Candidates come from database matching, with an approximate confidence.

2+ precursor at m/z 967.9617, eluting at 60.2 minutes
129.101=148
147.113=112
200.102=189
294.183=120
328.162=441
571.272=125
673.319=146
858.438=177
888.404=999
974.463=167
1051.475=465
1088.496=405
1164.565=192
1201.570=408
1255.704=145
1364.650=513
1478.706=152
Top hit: AAEGELYIDDGKSYEFK - probable
Calculated monoisotopic mass: 1933.8945 Da
Explained intensity: 64%
Bond coverage: 7 of 16
From protein: Probable glucan 1,3-alpha-glucosidase (gluII, A0A3Q7G3K3)
Protein positions: 809-825
Organism: Solanum lycopersicum
Explained peaks: y1-H2O = 129.101, y1 = 147.113, y2 = 294.183, b6 = 571.272, y5 = 673.319, y7 = 858.438, y15-NH3 2+ = 888.404, y9 = 1088.496, y10 = 1201.570, y11 = 1364.650

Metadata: Taxon: Solanum lycopersicum. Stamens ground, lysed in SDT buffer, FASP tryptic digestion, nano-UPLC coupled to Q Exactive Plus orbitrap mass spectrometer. Conditions of this sample: strain: Micro-Tom; material: stamens from 10 mm floral buds. Cleaved with trypsin.